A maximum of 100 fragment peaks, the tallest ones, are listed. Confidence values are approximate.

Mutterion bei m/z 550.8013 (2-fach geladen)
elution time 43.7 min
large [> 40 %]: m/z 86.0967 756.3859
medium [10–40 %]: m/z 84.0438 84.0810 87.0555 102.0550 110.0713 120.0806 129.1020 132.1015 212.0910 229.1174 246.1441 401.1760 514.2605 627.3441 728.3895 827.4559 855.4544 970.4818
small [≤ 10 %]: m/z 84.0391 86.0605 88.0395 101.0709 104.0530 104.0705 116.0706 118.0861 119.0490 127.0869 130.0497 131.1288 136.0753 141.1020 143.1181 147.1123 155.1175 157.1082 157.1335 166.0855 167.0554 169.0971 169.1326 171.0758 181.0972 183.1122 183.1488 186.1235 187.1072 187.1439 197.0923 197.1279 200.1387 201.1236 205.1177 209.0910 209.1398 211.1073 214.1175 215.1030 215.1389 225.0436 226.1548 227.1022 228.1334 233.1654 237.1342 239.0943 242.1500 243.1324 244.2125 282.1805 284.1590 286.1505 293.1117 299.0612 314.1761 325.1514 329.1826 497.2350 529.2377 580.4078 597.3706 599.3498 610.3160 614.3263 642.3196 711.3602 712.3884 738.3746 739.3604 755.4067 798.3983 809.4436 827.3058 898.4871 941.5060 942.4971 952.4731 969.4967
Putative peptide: REDLLEVNL
Confidence: 99%
Next best: -
Modifications: none; Molecular formula: C47H81N13O17; Error: +0.6 ppm; Share of listed intensity explained: 66%; Cleavages seen: 7 of 8; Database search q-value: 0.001; From protein: Protocadherin alpha-6 (PCDHA6, Q9UN73); Position in protein: 71-79; Protein's organism: Homo sapiens
What each peak is:
immonium L/I 86.10
b6 756.39
b5 627.34
immonium N 87.06
b4 514.26
y2-NH3 229.12
y1 132.10
immonium E 102.06
y2 246.14
a6 728.39
immonium E-H2O 84.04
b7 855.45
b3 401.18
a7 827.46
b8 969.50
internal VN 214.12
a5 599.35
y2-H2O 228.13
internal LE 243.13
b6-NH3 739.36
a8 941.51
b8-NH3 952.47
internal LE-CO 215.14
immonium D 88.04
b4-NH3 497.24
b5 2+ 314.18
b5-NH3 610.32
b6-H2O 738.37
internal VN-CO 186.12
b2 286.15

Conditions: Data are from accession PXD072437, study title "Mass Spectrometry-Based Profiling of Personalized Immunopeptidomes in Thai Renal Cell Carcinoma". Origin (species): Homo sapiens. Conditions of this sample: material: kidney tumour tissue; clinical group: renal cell carcinoma; extract: HLA class I immunopeptides (W6/32 immunoprecipitation); fraction: 6. Protease treatment was omitted before the peptides were measured. Run on Q Exactive HF.